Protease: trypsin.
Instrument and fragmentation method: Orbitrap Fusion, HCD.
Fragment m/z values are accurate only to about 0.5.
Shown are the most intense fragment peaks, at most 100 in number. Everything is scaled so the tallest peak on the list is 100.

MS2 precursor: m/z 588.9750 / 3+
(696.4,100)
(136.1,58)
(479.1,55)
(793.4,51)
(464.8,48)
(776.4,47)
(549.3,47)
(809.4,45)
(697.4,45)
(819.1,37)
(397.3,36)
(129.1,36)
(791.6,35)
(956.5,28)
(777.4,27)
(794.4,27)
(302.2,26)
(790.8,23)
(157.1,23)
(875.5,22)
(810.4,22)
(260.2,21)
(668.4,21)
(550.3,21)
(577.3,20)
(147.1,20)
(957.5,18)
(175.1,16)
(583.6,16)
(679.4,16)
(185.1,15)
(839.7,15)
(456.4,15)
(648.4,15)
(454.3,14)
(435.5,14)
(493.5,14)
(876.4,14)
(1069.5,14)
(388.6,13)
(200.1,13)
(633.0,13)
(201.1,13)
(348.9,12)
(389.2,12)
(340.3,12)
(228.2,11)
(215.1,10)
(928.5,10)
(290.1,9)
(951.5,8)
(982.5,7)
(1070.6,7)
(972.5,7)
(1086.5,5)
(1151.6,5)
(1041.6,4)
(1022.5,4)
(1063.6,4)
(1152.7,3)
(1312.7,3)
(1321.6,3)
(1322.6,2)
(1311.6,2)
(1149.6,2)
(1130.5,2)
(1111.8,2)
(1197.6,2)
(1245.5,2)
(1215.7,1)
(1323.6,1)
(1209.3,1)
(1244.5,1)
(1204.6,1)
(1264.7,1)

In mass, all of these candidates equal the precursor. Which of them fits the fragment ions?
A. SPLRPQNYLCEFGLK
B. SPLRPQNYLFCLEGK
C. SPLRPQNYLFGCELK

Result: C, SPLRPQNYLFGCELK.

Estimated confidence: very high
Fragment ions:
y1-H2O: 129.1
immonium Y: 136.1
y1: 147.1
a2: 157.1
b2: 185.1
y2: 260.2
b6(2+): 340.3
y6(2+): 348.9
y3: 389.2
b7(2+): 397.3
b4: 454.3
b8(2+): 479.1
y5: 549.3
y5 iso1: 550.3
b6: 679.4
y6: 696.4
y6 iso1: 697.4
y13(2+): 790.8
b7: 793.4
b7 iso1: 794.4
y7: 809.4
y7 iso1: 810.4
y14(2+): 839.7
b8: 956.5
b8 iso1: 957.5
y8: 972.5
a9: 1041.6
b9: 1069.5
b9 iso1: 1070.6
y9: 1086.5
y11: 1311.6